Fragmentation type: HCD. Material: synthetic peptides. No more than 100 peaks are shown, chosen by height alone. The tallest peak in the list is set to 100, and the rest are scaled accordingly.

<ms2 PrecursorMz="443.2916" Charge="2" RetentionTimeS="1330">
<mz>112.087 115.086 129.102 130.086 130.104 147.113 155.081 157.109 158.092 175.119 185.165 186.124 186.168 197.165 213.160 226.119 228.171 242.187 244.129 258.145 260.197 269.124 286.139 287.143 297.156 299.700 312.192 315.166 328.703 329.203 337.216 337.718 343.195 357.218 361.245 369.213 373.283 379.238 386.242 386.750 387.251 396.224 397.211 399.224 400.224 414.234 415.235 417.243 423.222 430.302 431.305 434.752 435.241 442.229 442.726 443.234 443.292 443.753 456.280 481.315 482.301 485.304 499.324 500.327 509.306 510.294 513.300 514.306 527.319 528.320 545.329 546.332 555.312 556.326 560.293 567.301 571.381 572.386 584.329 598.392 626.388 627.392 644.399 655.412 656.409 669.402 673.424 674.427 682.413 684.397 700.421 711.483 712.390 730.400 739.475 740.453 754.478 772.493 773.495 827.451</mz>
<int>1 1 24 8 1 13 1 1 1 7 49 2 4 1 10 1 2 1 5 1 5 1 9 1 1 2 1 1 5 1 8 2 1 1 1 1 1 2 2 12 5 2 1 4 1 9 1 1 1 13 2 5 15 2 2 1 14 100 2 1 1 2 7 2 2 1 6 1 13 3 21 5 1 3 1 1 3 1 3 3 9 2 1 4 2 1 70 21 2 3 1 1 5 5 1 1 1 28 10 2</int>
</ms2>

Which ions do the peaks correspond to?
147.113,y_1
260.197,y_2
373.283,y_3
430.302,y_4
545.329,y_5
673.424,y_6
337.216,y_6++
772.493,y_7
386.750,y_7++
213.160,b_2
456.280,b_4
513.300,b_5
626.388,b_6
739.475,b_7
129.102,y_1-H2O
130.086,y_1-NH3
242.187,y_2-H2O
527.319,y_5-H2O
655.412,y_6-H2O
328.703,y_6-NH3++
754.478,y_7-H2O
185.165,a_2
598.392,a_6
443.292,precursor++
228.171,int(VK)
244.129,int(KD)
286.139,int(DGL)
343.195,int(VKD)
399.224,int(DGLI)
414.234,int(KDGL)
130.104,y_1-H2O isotope
186.168,a_2 isotope
287.143,int(DGL) isotope
329.203,y_6-NH3++ isotope
337.718,y_6++ isotope
387.251,y_7++ isotope
400.224,int(DGLI) isotope
415.235,int(KDGL) isotope
431.305,y_4 isotope
514.306,b_5 isotope
528.320,y_5-H2O isotope
546.332,y_5 isotope
627.392,b_6 isotope
674.427,y_6 isotope
773.495,y_7 isotope

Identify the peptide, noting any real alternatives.
IVKDGLIK (0.99)
Likely co-fragmented peptide: RGLWAQR [z=2] - y_1 175.119, y_4 560.293, b_5 584.329, b_6 712.390, y_6 730.400